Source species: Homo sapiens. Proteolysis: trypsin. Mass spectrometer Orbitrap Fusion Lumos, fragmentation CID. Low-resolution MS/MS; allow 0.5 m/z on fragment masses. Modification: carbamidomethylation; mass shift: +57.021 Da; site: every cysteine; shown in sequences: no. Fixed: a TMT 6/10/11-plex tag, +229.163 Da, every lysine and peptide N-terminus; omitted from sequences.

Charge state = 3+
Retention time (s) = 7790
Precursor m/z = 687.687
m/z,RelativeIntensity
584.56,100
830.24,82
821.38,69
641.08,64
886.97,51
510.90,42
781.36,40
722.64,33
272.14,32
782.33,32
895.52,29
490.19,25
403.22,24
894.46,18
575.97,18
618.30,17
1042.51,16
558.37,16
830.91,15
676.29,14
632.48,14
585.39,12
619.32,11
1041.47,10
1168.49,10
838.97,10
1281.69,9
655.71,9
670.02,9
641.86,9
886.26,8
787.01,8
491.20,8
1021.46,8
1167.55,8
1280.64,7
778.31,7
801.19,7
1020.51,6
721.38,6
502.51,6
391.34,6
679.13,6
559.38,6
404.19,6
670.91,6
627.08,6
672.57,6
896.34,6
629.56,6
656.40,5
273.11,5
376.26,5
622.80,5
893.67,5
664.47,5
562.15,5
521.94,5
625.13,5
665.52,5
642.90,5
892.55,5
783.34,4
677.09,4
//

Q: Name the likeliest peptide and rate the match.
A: SLQYGNQFIYQSMPR 99%

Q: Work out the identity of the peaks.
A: 272.14 is y2 +PR, 403.22 is y3 +M, 490.19 is y4 +S, 618.30 is y5 +Q, 781.36 is y6 +Y, 391.34 is y6(2+), 894.46 is y7 +I, 1041.47 is y8 +F, 558.37 is b3 +SLQ, 721.38 is b4 +Y, 778.31 is b5 +G, 892.55 is b6 +N, 1020.51 is b7 +Q, 510.90 is b7(2+), 1167.55 is b8 +F, 584.56 is b8(2+), 1280.64 is b9 +I, 641.08 is b9(2+), 722.64 is b10(2+) +Y, 830.24 is b12(2+) +QS, 895.52 is b13(2+) +M, 404.19 is y3 13C, 491.20 is y4 13C, 559.38 is b3 13C

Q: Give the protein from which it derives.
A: Serine/threonine-protein kinase ATR (ATR, Q13535), residues 2075 to 2089.